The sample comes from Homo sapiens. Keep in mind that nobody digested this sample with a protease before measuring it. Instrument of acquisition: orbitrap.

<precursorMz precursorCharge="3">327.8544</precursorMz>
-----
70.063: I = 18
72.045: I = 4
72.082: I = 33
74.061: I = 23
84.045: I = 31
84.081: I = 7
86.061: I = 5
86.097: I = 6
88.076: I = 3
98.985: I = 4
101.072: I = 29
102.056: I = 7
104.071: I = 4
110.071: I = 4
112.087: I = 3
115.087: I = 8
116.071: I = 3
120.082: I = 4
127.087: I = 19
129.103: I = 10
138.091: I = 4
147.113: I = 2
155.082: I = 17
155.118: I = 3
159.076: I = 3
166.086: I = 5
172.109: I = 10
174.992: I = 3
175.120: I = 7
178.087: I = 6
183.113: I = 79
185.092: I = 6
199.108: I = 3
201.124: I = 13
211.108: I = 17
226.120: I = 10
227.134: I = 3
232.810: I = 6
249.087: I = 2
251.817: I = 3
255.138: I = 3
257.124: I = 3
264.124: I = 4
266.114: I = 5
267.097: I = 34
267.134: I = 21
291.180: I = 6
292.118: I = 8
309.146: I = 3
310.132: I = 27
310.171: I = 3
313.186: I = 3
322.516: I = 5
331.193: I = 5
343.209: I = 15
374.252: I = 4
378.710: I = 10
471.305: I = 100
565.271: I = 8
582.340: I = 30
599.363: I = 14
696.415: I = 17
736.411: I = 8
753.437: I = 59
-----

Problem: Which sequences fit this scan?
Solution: {"EVGPQPARK": "99%"}

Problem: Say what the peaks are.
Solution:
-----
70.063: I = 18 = imm P
72.045: I = 4 = unknown
72.082: I = 33 = imm V
74.061: I = 23 = y1++
84.045: I = 31 = imm E-H2O
84.081: I = 7 = imm K-NH3
86.061: I = 5 = unknown
86.097: I = 6 = unknown
88.076: I = 3 = unknown
98.985: I = 4 = unknown
101.072: I = 29 = imm Q
102.056: I = 7 = a1
104.071: I = 4 = unknown
110.071: I = 4 = unknown
112.087: I = 3 = imm R-NH3
115.087: I = 8 = unknown
116.071: I = 3 = unknown
120.082: I = 4 = unknown
127.087: I = 19 = int. GP-CO
129.103: I = 10 = y1-H2O
138.091: I = 4 = unknown
147.113: I = 2 = y1
155.082: I = 17 = int. GP
155.118: I = 3 = unknown
159.076: I = 3 = unknown
166.086: I = 5 = unknown
172.109: I = 10 = unknown
174.992: I = 3 = unknown
175.120: I = 7 = unknown
178.087: I = 6 = unknown
183.113: I = 79 = unknown
185.092: I = 6 = unknown
199.108: I = 3 = unknown
201.124: I = 13 = a2
211.108: I = 17 = b2-H2O
226.120: I = 10 = int. PQ
227.134: I = 3 = unknown
232.810: I = 6 = y6+++
249.087: I = 2 = unknown
251.817: I = 3 = y7+++
255.138: I = 3 = unknown
257.124: I = 3 = unknown
264.124: I = 4 = unknown
266.114: I = 5 = unknown
267.097: I = 34 = unknown
267.134: I = 21 = unknown
291.180: I = 6 = unknown
292.118: I = 8 = unknown
309.146: I = 3 = unknown
310.132: I = 27 = unknown
310.171: I = 3 = unknown
313.186: I = 3 = unknown
322.516: I = 5 = unknown
331.193: I = 5 = unknown
343.209: I = 15 = unknown
374.252: I = 4 = y3
378.710: I = 10 = unknown
471.305: I = 100 = y4
565.271: I = 8 = unknown
582.340: I = 30 = y5-NH3
599.363: I = 14 = y5
696.415: I = 17 = y6
736.411: I = 8 = y7-NH3
753.437: I = 59 = y7
-----